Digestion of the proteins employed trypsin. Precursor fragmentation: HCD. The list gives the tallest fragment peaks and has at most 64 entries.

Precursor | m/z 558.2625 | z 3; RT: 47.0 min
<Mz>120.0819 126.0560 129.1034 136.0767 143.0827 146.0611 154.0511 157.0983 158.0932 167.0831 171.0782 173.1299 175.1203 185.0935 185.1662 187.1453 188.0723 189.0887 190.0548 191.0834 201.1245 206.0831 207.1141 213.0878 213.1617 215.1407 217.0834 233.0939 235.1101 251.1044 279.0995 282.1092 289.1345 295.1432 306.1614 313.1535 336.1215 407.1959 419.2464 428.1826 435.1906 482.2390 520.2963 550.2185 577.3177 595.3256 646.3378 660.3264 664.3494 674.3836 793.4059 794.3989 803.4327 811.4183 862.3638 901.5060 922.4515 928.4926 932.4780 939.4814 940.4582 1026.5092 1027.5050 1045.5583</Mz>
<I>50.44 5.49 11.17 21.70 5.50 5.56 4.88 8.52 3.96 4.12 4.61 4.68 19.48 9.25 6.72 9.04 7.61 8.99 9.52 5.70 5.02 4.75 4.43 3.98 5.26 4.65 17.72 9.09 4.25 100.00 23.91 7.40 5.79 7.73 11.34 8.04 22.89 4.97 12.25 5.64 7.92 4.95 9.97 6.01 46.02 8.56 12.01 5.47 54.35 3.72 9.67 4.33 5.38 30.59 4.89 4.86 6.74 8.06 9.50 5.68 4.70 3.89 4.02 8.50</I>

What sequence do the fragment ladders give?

The precursor appears at m/z 558.2625 with charge 3+; its neutral mass is 1671.766 Da.

Here is the y series, read from the C-terminus and starting from water plus a proton (19.018):
y1 175.1203: +156.1025 = R
y2 306.1614: +131.0411 = M
y3 419.2464: +113.0850 = L/I
y4 520.2963: +101.0499 = T
y5 577.3177: +57.0214 = G
y6 664.3494: +87.0317 = S
y7 811.4183: +147.0689 = F
y8 939.4814: +128.0631 = Q
y9 1026.5092: +87.0278 = S
From: last y ion; to: whole peptide (MH+); difference: 646.26 = residues not identified by this step

Starting from a proton (1.007), the b series reads from the N-terminus:
b2 279.0995: +278.0922 = a gap that could be D + Y, or F + M, or M + M(+15.99)
b3 336.1215: +57.0220 = G
b4 435.1906: +99.0691 = V
b5 550.2185: +115.0279 = D
b? 862.3638: +312.1453 = residues not identified by this step

Across the two ladders, b 550.2185 to the complement of y 1026.5092: 97.05 = P

Partial sequence: <gap 278.0922>GVDPSQFSGTLMR. Mass does not tell L from I, so L stands for either.

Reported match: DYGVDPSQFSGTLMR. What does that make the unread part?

278.0922: DY, 278.090 by calculation
Calculated mass 1671.756 Da; observed 1671.766 Da.

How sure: 0.99
Matched peaks: 120.0819 (imm(F)); 129.1034 (int GV-CO); 136.0767 (imm(Y)); 157.0983 (int GV); 158.0932 (y1-NH3); 167.0831 (int PS-H2O); 175.1203 (y1); 185.0935 (int PS); 187.1453 (int TL-CO); 207.1141 (int FS-CO); 213.0878 (int DP); 215.1407 (int TL); 235.1101 (int FS); 251.1044 (a2); 279.0995 (b2); 289.1345 (y2-NH3); 295.1432 (int PSQ-H2O); 306.1614 (y2); 313.1535 (int PSQ); 336.1215 (b3); 407.1959 (a4); 419.2464 (y3); 428.1826 (int DPSQ); 435.1906 (b4); 520.2963 (y4); 550.2185 (b5); 577.3177 (y5); 646.3378 (y6-H2O); 660.3264 (y12-H2O++); 664.3494 (y6); 793.4059 (y7-H2O); 794.3989 (y7-NH3); 811.4183 (y7); 862.3638 (b8); 922.4515 (y8-NH3); 939.4814 (y8); 1026.5092 (y9); 1027.5050 (y9 isotope)